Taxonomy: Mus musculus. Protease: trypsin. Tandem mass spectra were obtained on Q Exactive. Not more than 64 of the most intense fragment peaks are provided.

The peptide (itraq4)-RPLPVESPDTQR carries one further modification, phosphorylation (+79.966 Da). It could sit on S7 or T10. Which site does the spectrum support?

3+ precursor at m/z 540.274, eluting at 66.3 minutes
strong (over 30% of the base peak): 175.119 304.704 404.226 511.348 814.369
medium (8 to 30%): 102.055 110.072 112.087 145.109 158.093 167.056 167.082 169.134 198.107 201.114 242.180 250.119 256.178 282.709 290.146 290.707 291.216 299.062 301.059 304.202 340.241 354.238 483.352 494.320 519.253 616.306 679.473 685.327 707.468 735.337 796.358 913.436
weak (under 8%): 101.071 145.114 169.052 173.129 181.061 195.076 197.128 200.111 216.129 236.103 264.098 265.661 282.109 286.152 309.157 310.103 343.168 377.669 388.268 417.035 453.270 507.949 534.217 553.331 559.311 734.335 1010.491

Ion evidence (y3 at 404.226, y4 at 519.253 and y5 at 616.306) fits S7, not T10. So it is S7: (itraq4)-RPLPVES(ph)PDTQR.

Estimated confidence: 99%
Peak annotations: {"imm Q": 101.07, "imm E": 102.06, "imm R-NH3": 112.09, "whole tag": 145.11, "y1-NH3": 158.09, "internal PV-CO": 169.13, "y1": 175.12, "internal PV": 197.13, "b3 2+": 256.18, "y2-NH3": 286.15, "b4 2+": 304.70, "y6-H3PO4 2+": 343.17, "b5 2+": 354.24, "y3": 404.23, "b7-H3PO4 2+": 453.27, "a3": 483.35, "b3-NH3": 494.32, "b3": 511.35, "y4": 519.25, "b9-H3PO4 2+": 559.31, "y5": 616.31, "a5": 679.47, "y6-H3PO4": 685.33, "b5": 707.47, "y7-H3PO4": 814.37, "y8-H3PO4": 913.44, "y9-H3PO4": 1010.49}